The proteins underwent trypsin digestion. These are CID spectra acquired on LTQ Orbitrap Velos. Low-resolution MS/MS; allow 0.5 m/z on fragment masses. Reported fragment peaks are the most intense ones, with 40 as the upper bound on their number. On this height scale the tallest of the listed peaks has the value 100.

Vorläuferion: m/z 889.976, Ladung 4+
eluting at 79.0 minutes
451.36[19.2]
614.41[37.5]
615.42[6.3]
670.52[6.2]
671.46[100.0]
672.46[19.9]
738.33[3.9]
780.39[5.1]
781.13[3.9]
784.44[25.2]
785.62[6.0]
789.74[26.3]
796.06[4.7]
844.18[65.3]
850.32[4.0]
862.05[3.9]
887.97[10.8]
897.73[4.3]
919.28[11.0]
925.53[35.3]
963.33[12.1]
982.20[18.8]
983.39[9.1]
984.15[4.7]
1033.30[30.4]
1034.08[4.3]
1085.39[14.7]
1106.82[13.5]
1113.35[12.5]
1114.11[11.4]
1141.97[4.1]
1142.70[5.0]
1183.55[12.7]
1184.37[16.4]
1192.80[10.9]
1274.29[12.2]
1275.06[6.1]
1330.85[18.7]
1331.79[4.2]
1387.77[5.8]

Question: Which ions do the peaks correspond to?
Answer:
451.36 y1
614.41 y2
671.46 y3
784.44 y4
897.73 y5
862.05 b12(2+)
1033.30 b15(2+)
1106.82 b16(2+)
1192.80 b18(2+)
1274.29 b19(2+)
1330.85 b20(2+)
1183.55 b18-H2O(2+)
919.28 b13(2+) or b5
615.42 y2 13C
672.46 y3 13C
785.62 y4 13C

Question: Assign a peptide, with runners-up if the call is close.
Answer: [iTRAQ8plex]-EEIQDSLVGQRYNEVM[Oxidation]ATYLLLGYK[iTRAQ8plex] [very strong, 99%]

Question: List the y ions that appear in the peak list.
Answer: y1, y2, y3, y4 and y5.

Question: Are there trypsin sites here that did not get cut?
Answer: Missed cleavage count: 1; located after R11.